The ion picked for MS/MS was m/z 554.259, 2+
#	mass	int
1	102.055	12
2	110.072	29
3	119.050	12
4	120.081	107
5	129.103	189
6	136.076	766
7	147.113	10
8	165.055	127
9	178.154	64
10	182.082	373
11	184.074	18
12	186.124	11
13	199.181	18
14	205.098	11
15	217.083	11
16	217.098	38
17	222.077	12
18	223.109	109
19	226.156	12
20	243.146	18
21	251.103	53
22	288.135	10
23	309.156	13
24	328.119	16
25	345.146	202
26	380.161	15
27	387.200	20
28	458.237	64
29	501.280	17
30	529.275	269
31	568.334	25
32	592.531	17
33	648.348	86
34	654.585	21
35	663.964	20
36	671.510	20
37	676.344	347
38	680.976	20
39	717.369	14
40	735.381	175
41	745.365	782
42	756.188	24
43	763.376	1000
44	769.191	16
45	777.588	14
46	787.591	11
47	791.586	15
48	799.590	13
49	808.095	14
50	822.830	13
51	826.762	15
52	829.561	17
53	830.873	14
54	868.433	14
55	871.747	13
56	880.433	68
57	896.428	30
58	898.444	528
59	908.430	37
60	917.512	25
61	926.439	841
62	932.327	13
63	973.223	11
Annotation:
102.055 → imm. E
120.081 → imm. F
136.076 → imm. Y
182.082 → y1
223.109 → internal-SY-CO
251.103 → internal-SY
345.146 → y2
387.200 → b3
458.237 → b4
501.280 → a5
529.275 → b5
648.348 → a6
676.344 → b6
735.381 → a7
745.365 → b7-H2O
763.376 → b7
898.444 → a8
908.430 → b8-H2O
926.439 → b8
Proposed sequence: RTEAAFSYY
Certainty: 0.99
Calculated monoisotopic mass: 1106.5033 Da; Cleavages seen: 6 of 8; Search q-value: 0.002; Taxon: Homo sapiens

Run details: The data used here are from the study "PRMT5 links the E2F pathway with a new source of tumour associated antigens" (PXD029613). Species sampled: Homo sapiens. Recorded for this sample: strain: HCT116; material: colon cancer cells. Which protease was used? None; the peptides were measured undigested. MS used: Orbitrap Fusion Lumos.